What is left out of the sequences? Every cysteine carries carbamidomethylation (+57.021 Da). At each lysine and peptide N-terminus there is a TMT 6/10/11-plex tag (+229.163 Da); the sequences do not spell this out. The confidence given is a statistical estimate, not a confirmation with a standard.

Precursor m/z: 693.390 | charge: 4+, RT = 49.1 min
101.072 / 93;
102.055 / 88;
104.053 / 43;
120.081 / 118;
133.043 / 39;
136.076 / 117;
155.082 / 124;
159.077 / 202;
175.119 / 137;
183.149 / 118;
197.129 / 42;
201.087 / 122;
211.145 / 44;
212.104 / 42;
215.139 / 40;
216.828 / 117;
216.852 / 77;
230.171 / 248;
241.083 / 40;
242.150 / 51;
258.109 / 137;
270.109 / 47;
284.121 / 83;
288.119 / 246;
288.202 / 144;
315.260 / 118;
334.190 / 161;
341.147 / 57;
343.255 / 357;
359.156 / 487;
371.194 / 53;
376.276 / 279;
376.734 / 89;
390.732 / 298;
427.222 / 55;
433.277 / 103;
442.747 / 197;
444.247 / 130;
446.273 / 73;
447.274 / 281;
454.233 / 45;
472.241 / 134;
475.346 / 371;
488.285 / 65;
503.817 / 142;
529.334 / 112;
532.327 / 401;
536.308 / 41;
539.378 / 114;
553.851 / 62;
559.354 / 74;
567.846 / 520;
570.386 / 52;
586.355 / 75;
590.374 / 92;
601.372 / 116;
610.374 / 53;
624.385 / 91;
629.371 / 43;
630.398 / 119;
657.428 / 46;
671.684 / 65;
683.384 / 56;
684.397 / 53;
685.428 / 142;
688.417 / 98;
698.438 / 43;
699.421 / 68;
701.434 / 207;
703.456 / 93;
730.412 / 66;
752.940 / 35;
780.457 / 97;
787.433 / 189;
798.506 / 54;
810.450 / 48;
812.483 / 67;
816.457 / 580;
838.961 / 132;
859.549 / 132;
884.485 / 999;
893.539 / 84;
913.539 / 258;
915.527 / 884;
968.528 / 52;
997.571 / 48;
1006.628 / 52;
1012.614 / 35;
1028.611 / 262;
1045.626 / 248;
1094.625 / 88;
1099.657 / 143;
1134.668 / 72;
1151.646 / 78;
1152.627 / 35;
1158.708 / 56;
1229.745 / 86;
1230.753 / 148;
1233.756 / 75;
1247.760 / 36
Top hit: AATHGLILGALQEDGPLPGELAELR (near certain, 99%)
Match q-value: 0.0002; Source protein: RUS family member 1 (Rusf1, Q499P8); Location: 379-403; Observed mass: 2769.531 Da; Stretches of unproven order: A1-G5, A22-E23
Fragment assignments: Q immonium 101.072 | E immonium 102.055 | y1+ 175.119 | whole tag 230.171 | int LGA 242.150 | int DGP 270.109 | y2+ 288.202 | b5++ 334.190 | int LQE 371.194 | b6++ 390.732 | y8++ 442.747 | b7++ 447.274 | y4+ 488.285 | b8++ 503.817 | b9++ 532.327 | b10++ 567.846 | y5+ 601.372 | b11++ 624.385 | b12++ 688.417 | y6+ 730.412 | b13++ 752.940 | b6+ 780.457 | y7+ 787.433 | b14++ 810.450 | b15++ 838.961 | y8+ 884.485 | b7+ 893.539 | y9+ 997.571 | b8+ 1006.628 | b9-H2O+ 1045.626 | y10+ 1094.625 | y11+ 1151.646 | b11+ 1247.760

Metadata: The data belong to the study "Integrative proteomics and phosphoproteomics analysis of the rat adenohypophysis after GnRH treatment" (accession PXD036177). Taxon: Rattus norvegicus. Sample conditions: material: adenohypophysis; multiplexed conditions: negative control and GnRH (gonadorelin) treated. Digestion protease: trypsin. Measured on Q Exactive HF (HCD).